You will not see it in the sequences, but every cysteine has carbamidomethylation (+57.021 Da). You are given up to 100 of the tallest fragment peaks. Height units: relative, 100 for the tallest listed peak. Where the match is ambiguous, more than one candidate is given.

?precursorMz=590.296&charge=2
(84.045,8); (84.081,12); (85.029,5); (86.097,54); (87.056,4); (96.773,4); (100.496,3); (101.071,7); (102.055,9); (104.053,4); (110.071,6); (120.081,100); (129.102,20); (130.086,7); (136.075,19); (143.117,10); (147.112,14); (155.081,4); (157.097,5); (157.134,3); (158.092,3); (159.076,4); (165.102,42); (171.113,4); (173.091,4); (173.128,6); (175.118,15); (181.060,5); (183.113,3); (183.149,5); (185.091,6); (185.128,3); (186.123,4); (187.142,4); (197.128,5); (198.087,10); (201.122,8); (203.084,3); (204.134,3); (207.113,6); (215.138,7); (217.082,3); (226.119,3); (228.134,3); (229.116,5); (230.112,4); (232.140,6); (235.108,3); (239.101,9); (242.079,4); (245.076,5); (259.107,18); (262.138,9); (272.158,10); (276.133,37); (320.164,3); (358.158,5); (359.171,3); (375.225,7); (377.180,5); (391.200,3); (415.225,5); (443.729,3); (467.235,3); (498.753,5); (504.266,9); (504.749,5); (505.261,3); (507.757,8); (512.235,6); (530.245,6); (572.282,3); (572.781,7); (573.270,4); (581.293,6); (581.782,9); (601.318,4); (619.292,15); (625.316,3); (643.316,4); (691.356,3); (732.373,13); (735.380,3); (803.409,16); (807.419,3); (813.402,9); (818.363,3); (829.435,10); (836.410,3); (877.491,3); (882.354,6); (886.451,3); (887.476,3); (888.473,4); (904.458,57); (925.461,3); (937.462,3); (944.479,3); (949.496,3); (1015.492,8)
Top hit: FQTAIDEIDK - 99%
PTMs: none; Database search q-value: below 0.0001; Precursor neutral mass: 1178.577 Da; Residues the ladder does not order: F1-Q2
Assigned peaks: 84.05 immonium E-H2O, 84.08 immonium K-NH3, 86.10 immonium L/I, 101.07 immonium Q, 102.06 immonium E, 120.08 immonium F, 129.10 y1-H2O, 130.09 y1-NH3, 147.11 y1, 155.08 int(TA-H2O), 157.13 int(AI-CO), 173.09 int(TA), 185.13 int(AI), 201.12 int(ID-CO), 217.08 int(DE-CO), 229.12 int(ID), 230.11 int(QT), 245.08 int(DE), 259.11 b2-NH3, 262.14 y2, 276.13 b2, 358.16 int(IDE), 359.17 b3-H2O, 375.23 y3, 377.18 b3, 443.73 y8-H2O^2, 504.27 y4, 507.76 y9-H2O^2, 581.29 prec-H2O^2, 581.78 prec-NH3^2, 619.29 y5, 732.37 y6, 803.41 y7, 886.45 y8-H2O, 904.46 y8

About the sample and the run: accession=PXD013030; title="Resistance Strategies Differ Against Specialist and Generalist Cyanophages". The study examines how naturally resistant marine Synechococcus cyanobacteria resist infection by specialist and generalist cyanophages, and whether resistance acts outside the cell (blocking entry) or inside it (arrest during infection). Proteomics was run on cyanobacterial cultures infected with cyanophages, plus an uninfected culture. Sample details: organism: Synechococcus; treatment: cyanophage infection. enzyme=trypsin. Spectra from Q Exactive, fragmentation method HCD.